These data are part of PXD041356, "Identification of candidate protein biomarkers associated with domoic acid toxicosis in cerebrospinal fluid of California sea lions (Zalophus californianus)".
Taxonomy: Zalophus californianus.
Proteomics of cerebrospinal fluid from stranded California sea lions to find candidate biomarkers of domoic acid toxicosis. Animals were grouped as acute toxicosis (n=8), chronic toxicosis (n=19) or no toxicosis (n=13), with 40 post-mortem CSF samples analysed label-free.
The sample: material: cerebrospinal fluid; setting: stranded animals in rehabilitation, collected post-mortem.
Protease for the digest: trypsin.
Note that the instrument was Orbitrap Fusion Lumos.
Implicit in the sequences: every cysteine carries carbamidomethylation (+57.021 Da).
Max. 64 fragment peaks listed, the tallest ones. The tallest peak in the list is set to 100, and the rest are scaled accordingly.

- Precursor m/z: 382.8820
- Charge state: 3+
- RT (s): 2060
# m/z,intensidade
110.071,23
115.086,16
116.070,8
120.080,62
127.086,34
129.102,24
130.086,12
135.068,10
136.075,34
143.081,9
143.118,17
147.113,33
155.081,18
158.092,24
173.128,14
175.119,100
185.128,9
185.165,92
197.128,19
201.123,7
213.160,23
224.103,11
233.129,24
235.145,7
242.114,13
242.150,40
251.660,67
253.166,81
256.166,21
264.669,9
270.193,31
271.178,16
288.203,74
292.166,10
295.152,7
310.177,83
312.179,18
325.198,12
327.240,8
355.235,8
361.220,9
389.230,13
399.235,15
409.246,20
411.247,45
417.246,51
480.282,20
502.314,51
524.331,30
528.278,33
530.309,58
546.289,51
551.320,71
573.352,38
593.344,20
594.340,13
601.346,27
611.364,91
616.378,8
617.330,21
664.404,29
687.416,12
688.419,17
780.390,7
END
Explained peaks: y1 +R (175.119), y2 +L (288.203), y3 +E (417.246), y4 +E (546.289), y5 +A (617.330), y6 +Y (780.390), b2 +LR (270.193), b4 +PY (530.309), b5 +A (601.346), y1-NH3 (158.092), y2-NH3 (271.178), y3-H2O (399.235), y4-H2O (528.278), b2-NH3 (253.166), b2-NH3++ (127.086), a4 (502.314), a5 (573.352), Y immonium (136.075)
Possible peptides:
#1 LRPYAEELR, probability 0.99
Mass error: +4.2 ppm | Intensity explained: 40% | Bond coverage: 7 of 8 | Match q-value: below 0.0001 | Protein: Apolipoprotein A-IV (APOA4, A0A6J2C0Z8) | Location: 135-143 | Neutral mass: 1145.624 Da | Residues the ladder does not order: L1-R2
Likely interfering peptide: VLAAVYK (2+), giving y1 (147.113), b2 (213.160), y2 (310.177), b4 (355.235), y3 (409.246), y4 (480.282), y5 (551.320), y6 (664.404)